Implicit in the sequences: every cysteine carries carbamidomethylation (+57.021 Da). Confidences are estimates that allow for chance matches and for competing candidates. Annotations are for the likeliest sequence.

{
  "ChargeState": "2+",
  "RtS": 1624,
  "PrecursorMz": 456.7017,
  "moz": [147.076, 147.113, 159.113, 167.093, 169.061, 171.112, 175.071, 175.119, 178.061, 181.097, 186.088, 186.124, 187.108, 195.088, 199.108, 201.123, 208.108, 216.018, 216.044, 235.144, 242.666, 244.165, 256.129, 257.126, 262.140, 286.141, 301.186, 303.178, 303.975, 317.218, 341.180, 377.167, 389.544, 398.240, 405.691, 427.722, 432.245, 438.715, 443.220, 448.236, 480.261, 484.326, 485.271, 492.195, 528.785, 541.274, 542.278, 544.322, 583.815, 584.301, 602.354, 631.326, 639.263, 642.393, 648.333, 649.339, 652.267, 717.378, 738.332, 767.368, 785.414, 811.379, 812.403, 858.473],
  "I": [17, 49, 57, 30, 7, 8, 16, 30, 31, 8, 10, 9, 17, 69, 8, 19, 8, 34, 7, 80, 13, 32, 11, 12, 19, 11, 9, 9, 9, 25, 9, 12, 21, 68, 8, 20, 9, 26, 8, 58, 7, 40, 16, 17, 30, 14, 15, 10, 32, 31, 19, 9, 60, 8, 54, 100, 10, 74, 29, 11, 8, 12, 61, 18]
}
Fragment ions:
mz,ion
147.113,y1
262.140,y2
377.167,y3
492.195,y4
639.263,y5
738.332,y6
175.071,b2
256.129,b3-H2O
147.076,a2
Assignment: SSVFDDDK - 0.90
Monoisotopic mass: 911.3872 Da
Mass error: +1.8 ppm
Intensity explained: 14%
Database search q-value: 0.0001
Protein: A-kinase anchoring protein 9 (AKAP9, A0A3Q1MK49)
Location: 1068-1075
Residues whose order the peaks leave open: none
Probably mixed in: VYYSPGPK/2 at m/z 455.74, with y2 244.165, y3 301.186, y4 398.240, y5 485.271, y6 648.333

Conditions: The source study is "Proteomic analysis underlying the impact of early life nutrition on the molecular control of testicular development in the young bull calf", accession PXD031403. Organism(s): Bos taurus. Holstein bull calves were fed a high or moderate plane of nutrition for the first 12 weeks of life. Testes parenchyma proteomes were compared to see how early life nutrition affects testicular development. Proteolysis: trypsin. Instrument: Q Exactive; fragmentation: HCD.